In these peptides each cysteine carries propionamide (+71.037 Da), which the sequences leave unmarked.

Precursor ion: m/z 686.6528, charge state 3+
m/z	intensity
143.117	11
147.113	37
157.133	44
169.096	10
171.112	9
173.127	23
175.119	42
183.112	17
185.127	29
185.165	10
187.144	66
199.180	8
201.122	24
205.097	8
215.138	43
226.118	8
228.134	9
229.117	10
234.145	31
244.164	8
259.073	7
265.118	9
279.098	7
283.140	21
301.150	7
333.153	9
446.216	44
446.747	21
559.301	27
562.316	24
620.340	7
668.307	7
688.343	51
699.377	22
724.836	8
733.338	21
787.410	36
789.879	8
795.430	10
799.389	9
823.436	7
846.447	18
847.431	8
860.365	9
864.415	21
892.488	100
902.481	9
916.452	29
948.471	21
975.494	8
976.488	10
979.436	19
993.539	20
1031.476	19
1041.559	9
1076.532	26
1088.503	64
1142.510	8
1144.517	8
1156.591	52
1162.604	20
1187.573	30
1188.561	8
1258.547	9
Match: FGQM(+15.99)LGSNMTEFHSQISK - 98%
Modifications: oxidation on M4 | Explained intensity: 16% | Bonds covered: 11 of 17 | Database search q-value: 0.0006 | Protein: Cytoplasmic dynein 1 heavy chain 1 (DYNC1H1, Q14204) | Observed mass: 2056.937 Da | Residues whose order the peaks leave open: F1-G2, G6-M9, S14-I16
Ions assigned: y1 147.113; b2 205.097; y2 234.145; b3 333.153; y5 562.316; y6 699.377; y13-NH3++ 724.836; y13++ 733.338; y14++ 789.879; y7 846.447; y8 975.494; y9 1076.532
Apparently also in the isolation window: ALVGDEVELPCR/2 at m/z 686.35, with y1 175.119; b2 185.127; y3 446.216; y4 559.301; y5 688.343; y6 787.410; y7 916.452; y8 1031.476; y9 1088.503; y10 1187.573

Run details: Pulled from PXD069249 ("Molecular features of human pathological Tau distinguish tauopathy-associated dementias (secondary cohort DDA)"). The sample derives from Homo sapiens. The sample: material: brain tissue, Brodmann area 39; extract: sarkosyl-insoluble fraction; clinical group: corticobasal degeneration. enzyme=trypsin. The spectra come from Q Exactive HF, and fragmentation was by HCD.